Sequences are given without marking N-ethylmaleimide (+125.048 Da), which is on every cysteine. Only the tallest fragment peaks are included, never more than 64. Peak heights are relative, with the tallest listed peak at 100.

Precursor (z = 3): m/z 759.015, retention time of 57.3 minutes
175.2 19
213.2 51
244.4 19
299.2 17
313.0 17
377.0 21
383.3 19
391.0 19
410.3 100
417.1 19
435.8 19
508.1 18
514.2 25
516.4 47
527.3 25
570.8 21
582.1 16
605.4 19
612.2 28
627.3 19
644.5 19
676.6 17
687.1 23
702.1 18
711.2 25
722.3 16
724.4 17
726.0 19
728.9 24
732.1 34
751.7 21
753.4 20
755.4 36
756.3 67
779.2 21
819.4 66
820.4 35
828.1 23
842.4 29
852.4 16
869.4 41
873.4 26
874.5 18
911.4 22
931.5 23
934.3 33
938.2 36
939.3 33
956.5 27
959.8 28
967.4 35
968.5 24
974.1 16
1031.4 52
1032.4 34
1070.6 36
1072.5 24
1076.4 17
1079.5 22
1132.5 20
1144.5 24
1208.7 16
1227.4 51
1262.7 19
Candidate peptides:
1. [Gln->pyro-Glu]-QAPPHIELSNSSPDPM[Oxidation]AEAER (firm)
Molecular formula: C95H147N27O36S
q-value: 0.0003
From protein: PALM2-AKAP2 fusion protein (PALM2AKAP2, Q9Y2D5)
Position in protein: 341-361
Species: Homo sapiens
Neutral mass: 2274.023 Da
Assigned peaks:
175.2 19 y1
213.2 51 ?
244.4 19 ?
299.2 17 ?
313.0 17 ?
377.0 21 b4
383.3 19 ?
391.0 19 ?
410.3 100 y7^2+
417.1 19 ?
435.8 19 ?
508.1 18 ?
514.2 25 b5
516.4 47 y9^2+
527.3 25 ?
570.8 21 ?
582.1 16 ?
605.4 19 ?
612.2 28 ?
627.3 19 b6
644.5 19 ?
676.6 17 ?
687.1 23 ?
702.1 18 ?
711.2 25 ?
722.3 16 y6
724.4 17 ?
726.0 19 ?
728.9 24 b14^2+
732.1 34 ?
751.7 21 ?
753.4 20 precursor-H2O^3+
755.4 36 ?
756.3 67 b7
779.2 21 ?
819.4 66 y7
820.4 35 y7 isotope
828.1 23 ?
842.4 29 ?
852.4 16 b8-NH3
869.4 41 b8
873.4 26 ?
874.5 18 ?
911.4 22 ?
931.5 23 ?
934.3 33 y8
938.2 36 ?
939.3 33 ?
956.5 27 b9
959.8 28 ?
967.4 35 ?
968.5 24 ?
974.1 16 ?
1031.4 52 y9
1032.4 34 y9 isotope
1070.6 36 b10
1072.5 24 ?
1076.4 17 ?
1079.5 22 ?
1132.5 20 ?
1144.5 24 ?
1208.7 16 ?
1227.4 51 ?
1262.7 19 ?

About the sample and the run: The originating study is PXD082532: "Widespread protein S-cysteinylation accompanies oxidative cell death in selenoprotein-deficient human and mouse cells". Species in the dataset: Homo sapiens and Mus musculus. The sample: extract: in-gel tryptic digest. Proteolysis: trypsin. MS instrument: Orbitrap Fusion Lumos | fragmentation: HCD. Fragment tolerance: 0.5 m/z.